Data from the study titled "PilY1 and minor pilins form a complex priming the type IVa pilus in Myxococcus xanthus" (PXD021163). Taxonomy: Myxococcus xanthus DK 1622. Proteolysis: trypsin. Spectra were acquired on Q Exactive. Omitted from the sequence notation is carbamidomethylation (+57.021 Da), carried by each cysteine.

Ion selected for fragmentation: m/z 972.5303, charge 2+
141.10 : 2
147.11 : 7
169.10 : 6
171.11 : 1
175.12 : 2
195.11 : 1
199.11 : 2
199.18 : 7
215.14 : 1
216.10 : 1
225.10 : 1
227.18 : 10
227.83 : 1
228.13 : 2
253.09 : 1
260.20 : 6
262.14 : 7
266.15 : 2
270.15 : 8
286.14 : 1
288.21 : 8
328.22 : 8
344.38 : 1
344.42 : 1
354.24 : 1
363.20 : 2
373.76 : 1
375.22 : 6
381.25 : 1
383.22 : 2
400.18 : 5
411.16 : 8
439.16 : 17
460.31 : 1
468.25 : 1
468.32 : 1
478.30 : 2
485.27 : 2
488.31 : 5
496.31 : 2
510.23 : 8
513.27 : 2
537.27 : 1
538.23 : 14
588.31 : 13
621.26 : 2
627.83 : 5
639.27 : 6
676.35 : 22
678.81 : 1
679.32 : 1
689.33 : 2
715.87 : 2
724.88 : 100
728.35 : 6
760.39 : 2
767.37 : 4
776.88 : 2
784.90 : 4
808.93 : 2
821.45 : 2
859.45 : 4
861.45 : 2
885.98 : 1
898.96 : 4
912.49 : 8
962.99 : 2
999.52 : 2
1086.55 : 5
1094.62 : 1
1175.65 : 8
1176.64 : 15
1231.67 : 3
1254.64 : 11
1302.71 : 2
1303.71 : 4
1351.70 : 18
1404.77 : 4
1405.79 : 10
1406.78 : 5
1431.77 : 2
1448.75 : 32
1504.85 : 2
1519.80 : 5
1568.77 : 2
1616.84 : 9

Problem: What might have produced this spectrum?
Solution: IITPAPPPASSPGAVPSTQR
Confidence: confident, 99%

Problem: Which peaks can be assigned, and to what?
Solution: int(PA-CO) (141.10) | int(PA) (169.10) | int(AV) (171.11) | y1 (175.12) | int(PP) (195.11) | int(TP) (199.11) | a2 (199.18) | int(IT) (215.14) | b2 (227.18) | int(GAV) (228.13) | int(PAP) (266.15) | int(TPA) (270.15) | int(PST) (286.14) | b3 (328.22) | int(PAPP) (363.20) | a5 (468.32) | b5-H2O (478.30) | b5 (496.31) | int(PPPASS) (537.27) | y5 (588.31) | y13²⁺ (627.83) | y14²⁺ (676.35) | y15-H2O²⁺ (715.87) | y15²⁺ (724.88) | y16²⁺ (760.39) | y17²⁺ (808.93) | y18²⁺ (859.45) | y9 (912.49) | y10 (999.52) | y11 (1086.55) | y13 (1254.64) | y14 (1351.70) | y15 (1448.75) | y16 (1519.80) | y17 (1616.84)
Likely interfering peptide: ADDHVTKPFESQVLLDK, charge 2, m/z 971.50; its peaks: y1 (147.11) | y2 (262.14) | y3 (375.22) | b4 (439.16) | y4 (488.31) | b5 (538.23) | b6 (639.27) | b7 (767.37) | y12 (1404.77)